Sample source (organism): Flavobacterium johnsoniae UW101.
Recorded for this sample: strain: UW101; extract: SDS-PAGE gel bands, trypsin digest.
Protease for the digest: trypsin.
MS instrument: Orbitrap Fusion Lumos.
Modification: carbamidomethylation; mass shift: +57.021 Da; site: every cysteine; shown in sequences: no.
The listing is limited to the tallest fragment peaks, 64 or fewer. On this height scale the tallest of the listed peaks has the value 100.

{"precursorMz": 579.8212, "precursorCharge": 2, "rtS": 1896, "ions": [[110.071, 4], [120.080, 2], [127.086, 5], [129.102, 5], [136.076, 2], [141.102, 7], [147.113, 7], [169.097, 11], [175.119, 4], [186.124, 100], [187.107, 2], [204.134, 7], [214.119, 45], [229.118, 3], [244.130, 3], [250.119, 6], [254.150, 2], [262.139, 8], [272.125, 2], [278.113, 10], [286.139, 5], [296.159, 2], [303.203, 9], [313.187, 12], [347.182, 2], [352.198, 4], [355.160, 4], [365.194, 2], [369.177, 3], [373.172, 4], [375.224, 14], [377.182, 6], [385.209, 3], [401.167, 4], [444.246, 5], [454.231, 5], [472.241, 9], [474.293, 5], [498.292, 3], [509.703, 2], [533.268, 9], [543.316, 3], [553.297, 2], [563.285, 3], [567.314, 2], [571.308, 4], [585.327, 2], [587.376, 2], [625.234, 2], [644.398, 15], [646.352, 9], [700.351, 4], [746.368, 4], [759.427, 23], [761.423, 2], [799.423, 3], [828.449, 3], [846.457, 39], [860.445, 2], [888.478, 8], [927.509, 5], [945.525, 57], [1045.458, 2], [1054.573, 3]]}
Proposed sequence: NVVSN[Deamidated]GLVLDK
Posterior probability: 99%
Modifications: deamidation on N5; Monoisotopic mass: 1157.6292 Da; From protein: Isoleucine--tRNA ligase (ileS, A5FM29); Organism: Flavobacterium johnsoniae; Precursor neutral mass: 1157.628 Da; Order not fixed by the main ion series: N1-V2
Peaks accounted for: 129.10 y_1-H2O, 147.11 y_1, 169.10 internal VS-H2O, 186.12 a_2, 187.11 internal VS, 214.12 b_2, 229.12 internal LD, 244.13 y_2-H2O, 262.14 y_2, 286.14 internal N[Deamidated]GL, 296.16 b_3-NH3, 313.19 b_3, 373.17 internal SN[Deamidated]GL, 375.22 y_3, 385.21 internal N[Deamidated]GLV, 474.29 y_4, 571.31 p-NH3²⁺, 587.38 y_5, 644.40 y_6, 759.43 y_7, 828.45 y_8-H2O, 846.46 y_8, 927.51 y_9-H2O, 945.53 y_9